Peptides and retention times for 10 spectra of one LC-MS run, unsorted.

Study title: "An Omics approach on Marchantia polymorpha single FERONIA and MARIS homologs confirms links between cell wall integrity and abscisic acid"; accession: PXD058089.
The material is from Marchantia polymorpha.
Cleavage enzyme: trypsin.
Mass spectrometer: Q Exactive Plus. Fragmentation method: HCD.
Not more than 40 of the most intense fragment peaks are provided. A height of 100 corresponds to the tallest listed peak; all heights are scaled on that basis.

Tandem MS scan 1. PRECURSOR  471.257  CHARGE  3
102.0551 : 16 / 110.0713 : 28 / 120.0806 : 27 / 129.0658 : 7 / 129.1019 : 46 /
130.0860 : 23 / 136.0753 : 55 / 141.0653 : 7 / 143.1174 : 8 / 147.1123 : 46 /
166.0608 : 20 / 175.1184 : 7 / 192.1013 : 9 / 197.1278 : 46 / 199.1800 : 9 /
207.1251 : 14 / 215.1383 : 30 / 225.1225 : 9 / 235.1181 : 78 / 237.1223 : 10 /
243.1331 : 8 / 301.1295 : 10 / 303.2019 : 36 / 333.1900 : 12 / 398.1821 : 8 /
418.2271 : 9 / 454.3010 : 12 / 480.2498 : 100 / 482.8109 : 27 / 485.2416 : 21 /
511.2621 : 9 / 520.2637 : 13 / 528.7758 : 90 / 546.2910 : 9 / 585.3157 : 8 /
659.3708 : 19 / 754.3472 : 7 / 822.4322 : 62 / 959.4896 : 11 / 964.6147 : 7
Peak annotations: 147.1123 is y1+; 303.2019 is y3+; 418.2271 is y4+; 546.2910 is y5+; 659.3708 is y6+; 822.4322 is y7+; 959.4896 is y8+; 480.2498 is y8++; 528.7758 is y9++; 585.3157 is y10++; 243.1331 is b2+; 129.1019 is y1-H2O+; 130.0860 is y1-NH3+; 520.2637 is y9-NH3++; 225.1225 is b2-H2O+; 102.0551 is a1+; 215.1383 is a2+; 207.1251 is PH-CO internal; 235.1181 is PH internal; 301.1295 is HY internal; 398.1821 is PHY internal; 511.2621 is LPHY internal; 754.3472 is PHYLQD internal; 110.0713 is imm(H); 136.0753 is imm(Y)
Candidates, best first:
1) ELLPHYLQDGVK (99%)
Elution time: 69.4 minutes

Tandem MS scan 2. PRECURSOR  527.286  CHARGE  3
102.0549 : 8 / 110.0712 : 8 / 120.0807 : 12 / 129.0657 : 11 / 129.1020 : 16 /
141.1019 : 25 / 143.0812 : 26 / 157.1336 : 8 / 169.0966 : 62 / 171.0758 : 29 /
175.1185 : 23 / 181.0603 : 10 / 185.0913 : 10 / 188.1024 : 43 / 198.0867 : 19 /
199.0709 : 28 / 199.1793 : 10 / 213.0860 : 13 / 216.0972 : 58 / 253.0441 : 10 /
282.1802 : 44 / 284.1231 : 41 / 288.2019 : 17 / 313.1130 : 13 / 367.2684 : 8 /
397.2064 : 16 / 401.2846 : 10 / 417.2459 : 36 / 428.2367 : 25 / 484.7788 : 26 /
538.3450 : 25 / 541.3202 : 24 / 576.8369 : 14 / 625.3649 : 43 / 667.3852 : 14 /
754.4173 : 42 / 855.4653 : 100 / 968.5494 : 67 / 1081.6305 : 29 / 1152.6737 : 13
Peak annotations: 175.1185 is y1+; 288.2019 is y2+; 401.2846 is y3+; 538.3450 is y4+; 667.3852 is y5+; 754.4173 is y6+; 855.4653 is y7+; 428.2367 is y7++; 968.5494 is y8+; 484.7788 is y8++; 1081.6305 is y9+; 541.3202 is y9++; 1152.6737 is y10+; 576.8369 is y10++; 625.3649 is y11++; 417.2459 is y11+++; 216.0972 is b2+; 198.0867 is b2-H2O+; 199.0709 is b2-NH3+; 313.1130 is b3-H2O+; 188.1024 is a2+; 141.1019 is PA-CO internal; 169.0966 is PA internal; 185.0913 is DP-CO internal; 213.0860 is DP internal; 282.1802 is PAL internal; 284.1231 is DPA internal; 397.2064 is DPAL internal; 102.0549 is imm(E); 110.0712 is imm(H)
Candidates, best first:
1) NTDPALLTSEHILR (99%)
Elution time: 71.4 minutes

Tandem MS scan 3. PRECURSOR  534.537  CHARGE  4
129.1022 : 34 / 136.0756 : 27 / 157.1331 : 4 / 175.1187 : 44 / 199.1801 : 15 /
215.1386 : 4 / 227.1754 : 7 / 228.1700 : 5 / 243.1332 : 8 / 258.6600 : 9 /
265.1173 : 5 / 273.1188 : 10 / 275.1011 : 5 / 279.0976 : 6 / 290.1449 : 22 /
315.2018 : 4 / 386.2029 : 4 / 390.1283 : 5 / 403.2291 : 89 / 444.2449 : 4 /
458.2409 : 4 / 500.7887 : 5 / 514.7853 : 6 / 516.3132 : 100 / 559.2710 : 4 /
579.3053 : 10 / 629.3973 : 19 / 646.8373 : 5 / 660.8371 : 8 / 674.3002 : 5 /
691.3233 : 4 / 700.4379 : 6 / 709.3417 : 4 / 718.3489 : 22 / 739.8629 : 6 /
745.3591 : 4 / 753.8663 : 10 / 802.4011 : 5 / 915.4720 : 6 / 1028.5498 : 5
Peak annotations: 175.1187 is y1+; 290.1449 is y2+; 403.2291 is y3+; 516.3132 is y4+; 258.6600 is y4++; 629.3973 is y5+; 700.4379 is y6+; 228.1700 is b2+; 315.2018 is b3+; 444.2449 is b4+; 559.2710 is b5+; 674.3002 is b6+; 915.4720 is b8+; 458.2409 is b8++; 514.7853 is b9++; 579.3053 is b10++; 660.8371 is b11++; 718.3489 is b12++; 753.8663 is b13++; 273.1188 is y2-NH3+; 386.2029 is y3-NH3+; 709.3417 is b12-H2O++; 745.3591 is b13-NH3++; 199.1801 is LI-CO internal; 215.1386 is IE-CO internal; 227.1754 is LI internal; 243.1332 is IE internal; 279.0976 is YD internal; 136.0756 is imm(Y)
Candidates, best first:
1) KVSEDDKLIEYDALLLDR (99%)
Elution time: 81.3 minutes

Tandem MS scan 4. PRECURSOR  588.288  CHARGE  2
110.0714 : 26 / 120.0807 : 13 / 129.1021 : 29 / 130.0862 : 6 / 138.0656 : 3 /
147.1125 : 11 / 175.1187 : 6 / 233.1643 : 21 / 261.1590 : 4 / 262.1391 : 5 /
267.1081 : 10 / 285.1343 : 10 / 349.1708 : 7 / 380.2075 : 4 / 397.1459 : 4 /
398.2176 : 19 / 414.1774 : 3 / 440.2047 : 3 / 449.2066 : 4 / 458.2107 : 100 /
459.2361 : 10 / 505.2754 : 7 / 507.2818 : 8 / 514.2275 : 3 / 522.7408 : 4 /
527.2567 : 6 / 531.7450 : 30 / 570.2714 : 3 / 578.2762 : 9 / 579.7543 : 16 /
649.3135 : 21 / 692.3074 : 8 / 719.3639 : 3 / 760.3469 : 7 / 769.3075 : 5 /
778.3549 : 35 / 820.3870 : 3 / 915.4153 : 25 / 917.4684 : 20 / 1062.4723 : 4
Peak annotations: 147.1125 is y1+; 262.1391 is y2+; 349.1708 is y3+; 578.2762 is y5+; 649.3135 is y6+; 778.3549 is y7+; 915.4153 is y8+; 458.2107 is y8++; 1062.4723 is y9+; 531.7450 is y9++; 261.1590 is b2+; 398.2176 is b3+; 527.2567 is b4+; 129.1021 is y1-H2O+; 130.0862 is y1-NH3+; 760.3469 is y7-H2O+; 522.7408 is y9-H2O++; 380.2075 is b3-H2O+; 449.2066 is b8-NH3++; 233.1643 is a2+; 267.1081 is HE internal; 285.1343 is FH internal; 414.1774 is FHE internal; 110.0714 is imm(H); 120.0807 is imm(F)
Candidates, best first:
1) IFHEATQSDK (99%)
Elution time: 15.8 minutes

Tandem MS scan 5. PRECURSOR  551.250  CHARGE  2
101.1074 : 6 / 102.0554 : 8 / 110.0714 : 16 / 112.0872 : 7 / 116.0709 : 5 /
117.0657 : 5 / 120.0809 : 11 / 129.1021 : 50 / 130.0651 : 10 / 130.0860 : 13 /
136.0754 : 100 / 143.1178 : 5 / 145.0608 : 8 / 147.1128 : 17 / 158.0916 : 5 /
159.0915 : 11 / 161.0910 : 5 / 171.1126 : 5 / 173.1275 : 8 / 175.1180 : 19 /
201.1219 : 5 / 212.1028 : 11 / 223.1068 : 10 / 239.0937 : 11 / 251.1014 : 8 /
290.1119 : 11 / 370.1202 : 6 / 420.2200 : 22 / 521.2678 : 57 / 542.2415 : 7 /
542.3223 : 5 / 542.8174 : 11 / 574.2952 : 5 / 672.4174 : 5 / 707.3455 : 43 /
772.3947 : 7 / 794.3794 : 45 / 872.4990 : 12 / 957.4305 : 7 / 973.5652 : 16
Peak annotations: 175.1180 is y1+; 420.2200 is y4+; 521.2678 is y5+; 707.3455 is y6+; 794.3794 is y7+; 145.0608 is b2+; 158.0916 is y1-NH3+; 290.1119 is b3-H2O+; 117.0657 is a2+; 542.2415 is precursor-H2O++; 223.1068 is SY-CO internal; 251.1014 is SY internal; 112.0872 is imm(R-NH3); 136.0754 is imm(Y); 159.0915 is imm(W)
Candidates, best first:
1) GSYSWTSSAR (99%)
Elution time: 39.1 minutes

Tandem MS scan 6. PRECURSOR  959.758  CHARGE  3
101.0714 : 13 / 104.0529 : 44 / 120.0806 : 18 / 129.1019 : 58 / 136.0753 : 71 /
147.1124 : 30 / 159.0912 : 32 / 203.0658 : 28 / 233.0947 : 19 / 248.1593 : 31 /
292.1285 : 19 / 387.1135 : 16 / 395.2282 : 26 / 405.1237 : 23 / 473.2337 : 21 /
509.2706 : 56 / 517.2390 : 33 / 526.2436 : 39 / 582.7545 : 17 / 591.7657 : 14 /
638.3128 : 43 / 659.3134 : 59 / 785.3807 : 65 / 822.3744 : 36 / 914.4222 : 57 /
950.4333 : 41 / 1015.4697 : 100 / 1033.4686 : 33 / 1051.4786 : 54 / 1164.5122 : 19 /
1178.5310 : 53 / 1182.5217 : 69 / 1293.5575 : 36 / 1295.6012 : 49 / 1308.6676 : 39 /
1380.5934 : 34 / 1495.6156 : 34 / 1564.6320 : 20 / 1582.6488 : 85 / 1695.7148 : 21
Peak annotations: 147.1124 is y1+; 248.1593 is y2+; 395.2282 is y3+; 509.2706 is y4+; 638.3128 is y5+; 785.3807 is y6+; 914.4222 is y7+; 1015.4697 is y8+; 1178.5310 is y9+; 1293.5575 is y10+; 1380.5934 is y11+; 1495.6156 is y12+; 1582.6488 is y13+; 473.2337 is b5+; 659.3134 is b6+; 822.3744 is b7+; 950.4333 is b8+; 1051.4786 is b9+; 526.2436 is b9++; 1182.5217 is b10+; 591.7657 is b10++; 1295.6012 is b11+; 129.1019 is y1-H2O+; 1564.6320 is y13-H2O+; 1033.4686 is b9-H2O+; 517.2390 is b9-H2O++; 1164.5122 is b10-H2O+; 582.7545 is b10-H2O++; 203.0658 is SD internal; 233.0947 is TM internal; 292.1285 is YQ internal; 405.1237 is SDSD internal; 101.0714 is imm(Q); 104.0529 is imm(M); 120.0806 is imm(F); 136.0753 is imm(Y); 159.0912 is imm(W)
Candidates, best first:
1) KSGEAWYQTMISDSDYTEFENFTK (99%)
Elution time: 89.9 minutes

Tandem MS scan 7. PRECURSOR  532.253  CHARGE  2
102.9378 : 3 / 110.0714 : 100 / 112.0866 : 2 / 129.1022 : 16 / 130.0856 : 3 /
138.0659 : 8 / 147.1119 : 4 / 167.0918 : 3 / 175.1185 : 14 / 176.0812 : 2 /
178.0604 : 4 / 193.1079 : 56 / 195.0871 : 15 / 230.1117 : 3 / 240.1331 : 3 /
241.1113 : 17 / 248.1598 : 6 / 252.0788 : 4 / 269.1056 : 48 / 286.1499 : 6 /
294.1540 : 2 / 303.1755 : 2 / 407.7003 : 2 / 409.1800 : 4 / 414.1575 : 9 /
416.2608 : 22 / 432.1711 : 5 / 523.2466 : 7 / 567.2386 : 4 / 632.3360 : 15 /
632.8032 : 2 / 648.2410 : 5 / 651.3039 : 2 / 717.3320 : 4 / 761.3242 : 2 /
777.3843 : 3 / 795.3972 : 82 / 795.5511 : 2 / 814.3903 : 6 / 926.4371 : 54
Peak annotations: 175.1185 is y1+; 303.1755 is y2+; 416.2608 is y3+; 632.3360 is y5+; 795.3972 is y6+; 926.4371 is y7+; 269.1056 is b2+; 432.1711 is b3+; 648.2410 is b5+; 761.3242 is b6+; 286.1499 is y2-NH3+; 777.3843 is y6-H2O+; 414.1575 is b3-H2O+; 241.1113 is a2+; 523.2466 is precursor-H2O++; 110.0714 is imm(H); 112.0866 is imm(R-NH3)
Candidates, best first:
1) HMYTDIQR (99%)
Likely also present: GHVDLEKPPEQDTK/3 at m/z 531.60, with 147.1119 is y1+; 195.0871 is b2+; 248.1598 is y2+; 294.1540 is b3+; 409.1800 is b4+; 651.3039 is b6+; 814.3903 is y7+
Elution time: 27.4 minutes

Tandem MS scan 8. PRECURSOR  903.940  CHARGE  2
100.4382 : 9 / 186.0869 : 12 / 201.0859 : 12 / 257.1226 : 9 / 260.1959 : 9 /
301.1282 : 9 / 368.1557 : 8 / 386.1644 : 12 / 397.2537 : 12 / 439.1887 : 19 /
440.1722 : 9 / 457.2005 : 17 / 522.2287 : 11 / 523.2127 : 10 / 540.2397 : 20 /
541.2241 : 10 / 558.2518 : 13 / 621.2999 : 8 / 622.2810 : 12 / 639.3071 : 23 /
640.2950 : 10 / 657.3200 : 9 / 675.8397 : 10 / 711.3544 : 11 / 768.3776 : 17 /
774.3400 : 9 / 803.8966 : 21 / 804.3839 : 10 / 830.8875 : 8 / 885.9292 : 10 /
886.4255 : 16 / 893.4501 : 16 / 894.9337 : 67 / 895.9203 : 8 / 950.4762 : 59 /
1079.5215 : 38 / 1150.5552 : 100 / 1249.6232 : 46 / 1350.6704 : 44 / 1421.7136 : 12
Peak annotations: 260.1959 is y2+; 397.2537 is y3+; 893.4501 is y8+; 950.4762 is y9+; 1079.5215 is y10+; 1150.5552 is y11+; 1249.6232 is y12+; 1350.6704 is y13+; 675.8397 is y13++; 1421.7136 is y14+; 711.3544 is y14++; 768.3776 is y15++; 803.8966 is y16++; 201.0859 is b2+; 386.1644 is b4+; 457.2005 is b5+; 558.2518 is b6+; 657.3200 is b7+; 774.3400 is b16++; 830.8875 is b17++; 368.1557 is b4-H2O+; 439.1887 is b5-H2O+; 440.1722 is b5-NH3+; 540.2397 is b6-H2O+; 541.2241 is b6-NH3+; 639.3071 is b7-H2O+; 640.2950 is b7-NH3+; 894.9337 is precursor-H2O++; 186.0869 is AN internal; 257.1226 is AAN internal
Candidates, best first:
1) EAANATVAEGGSSHQHLK (99%)
Elution time: 20.0 minutes

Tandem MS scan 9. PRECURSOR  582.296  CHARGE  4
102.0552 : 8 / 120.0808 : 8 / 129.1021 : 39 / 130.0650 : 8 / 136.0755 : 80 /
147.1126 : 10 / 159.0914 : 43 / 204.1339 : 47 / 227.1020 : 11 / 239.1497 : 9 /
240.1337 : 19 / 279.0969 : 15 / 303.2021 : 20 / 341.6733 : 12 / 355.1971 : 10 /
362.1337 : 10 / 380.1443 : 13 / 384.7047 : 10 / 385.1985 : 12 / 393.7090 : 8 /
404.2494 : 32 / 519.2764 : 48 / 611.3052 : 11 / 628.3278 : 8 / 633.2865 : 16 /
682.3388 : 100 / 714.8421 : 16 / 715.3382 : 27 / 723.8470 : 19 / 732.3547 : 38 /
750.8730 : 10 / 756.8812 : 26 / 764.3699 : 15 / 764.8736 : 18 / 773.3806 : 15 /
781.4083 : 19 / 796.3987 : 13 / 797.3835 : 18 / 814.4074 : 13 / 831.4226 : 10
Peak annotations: 147.1126 is y1+; 204.1339 is y2+; 303.2021 is y3+; 404.2494 is y4+; 519.2764 is y5+; 682.3388 is y6+; 341.6733 is y6++; 781.4083 is y7+; 756.8812 is y13++; 628.3278 is b5+; 814.4074 is b6+; 723.8470 is b11++; 773.3806 is b12++; 129.1021 is y1-H2O+; 239.1497 is b2-H2O+; 240.1337 is b2-NH3+; 120.0808 is b2-H2O++; 611.3052 is b5-NH3+; 796.3987 is b6-H2O+; 797.3835 is b6-NH3+; 714.8421 is b11-H2O++; 715.3382 is b11-NH3++; 764.8736 is b12-NH3++; 227.1020 is PE internal; 279.0969 is YD internal; 355.1971 is PEK internal; 362.1337 is YDT-H2O internal; 380.1443 is YDT internal; 633.2865 is PEKYD internal; 732.3547 is PEKYDV internal; 102.0552 is imm(E); 136.0755 is imm(Y); 159.0914 is imm(W)
Candidates, best first:
1) QKLEEWPEKYDVVYDTVGK (99%)
Elution time: 75.4 minutes

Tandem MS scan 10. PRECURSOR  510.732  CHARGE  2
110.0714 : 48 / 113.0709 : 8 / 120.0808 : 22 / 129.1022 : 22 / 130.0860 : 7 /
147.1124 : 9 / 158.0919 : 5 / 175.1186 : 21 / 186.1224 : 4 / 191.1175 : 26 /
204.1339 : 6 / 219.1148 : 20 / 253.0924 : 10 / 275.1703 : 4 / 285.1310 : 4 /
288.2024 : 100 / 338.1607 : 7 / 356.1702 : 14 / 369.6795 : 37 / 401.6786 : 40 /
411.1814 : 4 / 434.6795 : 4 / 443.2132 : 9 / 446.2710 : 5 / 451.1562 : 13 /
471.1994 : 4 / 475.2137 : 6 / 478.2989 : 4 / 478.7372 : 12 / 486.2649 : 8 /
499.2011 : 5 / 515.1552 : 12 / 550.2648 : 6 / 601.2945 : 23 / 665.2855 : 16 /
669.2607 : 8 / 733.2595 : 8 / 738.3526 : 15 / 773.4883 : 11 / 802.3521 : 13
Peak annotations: 175.1186 is y1+; 288.2024 is y2+; 550.2648 is y4+; 665.2855 is y5+; 802.3521 is y6+; 401.6786 is y6++; 475.2137 is y7++; 219.1148 is b2+; 356.1702 is b3+; 471.1994 is b4+; 733.2595 is b6+; 158.0919 is y1-NH3+; 486.2649 is y4-CH4SO+; 601.2945 is y5-CH4SO+; 738.3526 is y6-CH4SO+; 369.6795 is y6-CH4SO++; 443.2132 is y7-CH4SO++; 338.1607 is b3-H2O+; 669.2607 is b6-CH4SO+; 191.1175 is a2+; 253.0924 is HD internal; 515.1552 is HDM[Oxidation]D internal; 110.0714 is imm(H); 120.0808 is imm(F)
Candidates, best first:
1) AFHDM[Oxidation]DLR (99%)
Elution time: 23.7 minutes